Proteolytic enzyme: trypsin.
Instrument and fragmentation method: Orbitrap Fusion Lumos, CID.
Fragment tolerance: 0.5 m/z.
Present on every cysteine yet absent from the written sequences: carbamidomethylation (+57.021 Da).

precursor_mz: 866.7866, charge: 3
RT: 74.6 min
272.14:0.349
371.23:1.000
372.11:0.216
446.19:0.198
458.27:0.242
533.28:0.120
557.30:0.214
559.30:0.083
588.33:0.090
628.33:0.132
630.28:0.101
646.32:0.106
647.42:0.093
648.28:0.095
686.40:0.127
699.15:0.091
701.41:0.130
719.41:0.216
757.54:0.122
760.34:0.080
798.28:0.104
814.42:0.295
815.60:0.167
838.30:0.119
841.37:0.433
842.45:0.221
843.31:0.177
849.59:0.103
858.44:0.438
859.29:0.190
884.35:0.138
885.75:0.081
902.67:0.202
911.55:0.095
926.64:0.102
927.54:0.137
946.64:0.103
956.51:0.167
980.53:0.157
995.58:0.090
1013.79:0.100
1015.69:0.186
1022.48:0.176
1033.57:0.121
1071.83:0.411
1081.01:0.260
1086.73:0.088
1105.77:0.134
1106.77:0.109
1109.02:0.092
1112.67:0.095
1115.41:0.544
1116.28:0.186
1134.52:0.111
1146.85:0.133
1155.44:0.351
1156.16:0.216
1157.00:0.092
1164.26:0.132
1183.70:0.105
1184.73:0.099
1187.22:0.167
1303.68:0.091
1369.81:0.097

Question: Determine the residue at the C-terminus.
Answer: Arginine [R].

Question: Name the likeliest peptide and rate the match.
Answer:
* DGSSVTVNVPVTFPEAALGAEVSVPR - 99%

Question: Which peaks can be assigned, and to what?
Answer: 272.14 is y2; 371.23 is y3; 372.11 is y3+i; 446.19 is b5; 458.27 is y4; 557.30 is y5; 628.33 is b7-H2O; 646.32 is b7; 648.28 is y13^2; 686.40 is y6; 757.54 is y7; 760.34 is b8; 814.42 is y8; 815.60 is y8+i; 841.37 is b9-H2O; 842.45 is b9-H2O+i; 927.54 is y9; 956.51 is b10; 980.53 is y10-H2O; 1105.77 is b23-H2O^2; 1155.44 is b24-H2O^2; 1164.26 is b24^2; 1303.68 is b13

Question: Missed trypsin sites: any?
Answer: Zero missed sites.

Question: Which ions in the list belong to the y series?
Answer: y2, y3, y4, y5, y6, y7, y8, y9 and y13.